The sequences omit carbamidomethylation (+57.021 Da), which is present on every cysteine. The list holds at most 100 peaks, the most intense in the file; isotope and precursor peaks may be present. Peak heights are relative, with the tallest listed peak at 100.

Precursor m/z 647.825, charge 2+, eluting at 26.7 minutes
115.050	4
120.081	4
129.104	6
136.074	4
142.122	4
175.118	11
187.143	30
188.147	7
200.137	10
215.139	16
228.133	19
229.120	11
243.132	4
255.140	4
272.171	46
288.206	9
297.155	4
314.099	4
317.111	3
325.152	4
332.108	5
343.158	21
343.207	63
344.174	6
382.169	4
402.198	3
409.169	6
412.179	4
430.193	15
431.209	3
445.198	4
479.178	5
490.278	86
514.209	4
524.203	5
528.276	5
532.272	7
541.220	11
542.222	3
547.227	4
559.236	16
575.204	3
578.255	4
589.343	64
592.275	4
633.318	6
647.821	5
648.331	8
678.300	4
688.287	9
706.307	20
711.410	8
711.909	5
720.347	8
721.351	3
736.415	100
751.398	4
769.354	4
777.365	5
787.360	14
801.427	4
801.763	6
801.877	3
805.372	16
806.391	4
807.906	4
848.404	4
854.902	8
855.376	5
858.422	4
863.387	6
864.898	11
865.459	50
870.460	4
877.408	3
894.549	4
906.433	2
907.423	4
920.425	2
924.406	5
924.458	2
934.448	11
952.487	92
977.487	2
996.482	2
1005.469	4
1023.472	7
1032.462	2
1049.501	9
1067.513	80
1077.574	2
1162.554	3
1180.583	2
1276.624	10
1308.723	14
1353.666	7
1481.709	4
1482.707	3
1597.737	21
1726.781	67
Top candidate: GGLDSEFVFAPR (prob. 0.99)
Modifications: none; Formula: C59H87N15O18; Share of listed intensity explained: 66%; Bonds covered: 10 of 11; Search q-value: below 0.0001; Residues the ladder does not order: none
Peak assignments: 115.050 b2+ | 120.081 imm(F) | 175.118 y1+ | 200.137 a3+ | 228.133 b3+ | 229.120 int. LD | 255.140 y2-NH3+ | 272.171 y2+ | 314.099 int. DSE-H2O | 325.152 b4-H2O+ | 332.108 int. DSE | 343.158 b4+ | 343.207 y3+ | 402.198 a5+ | 412.179 b5-H2O+ | 430.193 b5+ | 479.178 int. DSEF | 490.278 y4+ | 541.220 b6-H2O+ | 542.222 b6-H2O+ iso1 | 559.236 b6+ | 589.343 y5+ | 647.821 precursor++ | 688.287 b7-H2O+ | 706.307 b7+ | 736.415 y6+ | 787.360 b8-H2O+ | 805.372 b8+ | 865.459 y7+ | 934.448 b9-H2O+ | 952.487 y8+ | 1005.469 b10-H2O+ | 1023.472 b10+ | 1049.501 y9-H2O+ | 1067.513 y9+ | 1180.583 y10+

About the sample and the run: Experimental condition: organism: Schwanniomyces etchellsii; strain: CECT 11406; material: yeast cells. For digestion, trypsin was used. Acquisition was done on TripleTOF 6600+.